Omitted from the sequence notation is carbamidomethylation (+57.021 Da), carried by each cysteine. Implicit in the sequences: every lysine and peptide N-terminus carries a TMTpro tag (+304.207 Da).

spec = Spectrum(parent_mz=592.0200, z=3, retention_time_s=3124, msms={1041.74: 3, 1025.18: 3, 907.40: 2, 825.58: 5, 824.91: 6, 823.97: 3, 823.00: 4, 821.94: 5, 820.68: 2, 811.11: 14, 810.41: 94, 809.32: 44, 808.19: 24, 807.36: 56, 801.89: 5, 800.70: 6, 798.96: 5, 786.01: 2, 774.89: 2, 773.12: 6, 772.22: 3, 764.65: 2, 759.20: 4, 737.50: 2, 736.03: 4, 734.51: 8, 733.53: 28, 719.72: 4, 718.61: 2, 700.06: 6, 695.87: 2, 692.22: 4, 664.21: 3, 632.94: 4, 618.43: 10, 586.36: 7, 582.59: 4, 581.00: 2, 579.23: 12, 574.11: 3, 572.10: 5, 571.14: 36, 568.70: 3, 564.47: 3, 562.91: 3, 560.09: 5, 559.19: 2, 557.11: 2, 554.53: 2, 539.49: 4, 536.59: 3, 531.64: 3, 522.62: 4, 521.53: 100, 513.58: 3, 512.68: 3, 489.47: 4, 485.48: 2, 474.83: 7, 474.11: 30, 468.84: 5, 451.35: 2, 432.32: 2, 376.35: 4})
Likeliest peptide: ALEDSSFLKR (confidence 95%)
Modified residues: only the fixed ones; Chemical formula: C67[13C]14H134N16[15N]4O23; Monoisotopic mass: 1773.0282 Da; Precursor mass error: +5.6 ppm; Explained intensity: 27%; From protein: LIM domain only protein 7 (LMO7, Q8WWI1); Protein's organism: Homo sapiens; Measured neutral mass: 1773.038 Da; Order not shown by the fragments: F7-R10
Identified fragments: b1 = 376.35, b2 = 489.47, y6++ = 521.53, y7++ = 579.23, b3 = 618.43, b4 = 733.53, b4 isotope = 734.51, b6 = 907.40, y6 = 1041.74

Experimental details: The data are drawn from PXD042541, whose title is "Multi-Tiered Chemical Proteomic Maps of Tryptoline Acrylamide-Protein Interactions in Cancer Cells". The sample is from Homo sapiens. The sample: strain: Ramos; material: cells. Proteins were proteolysed with trypsin. Precursor fragmentation: CID. Fragment masses are of low resolution, good to about 0.5 m/z.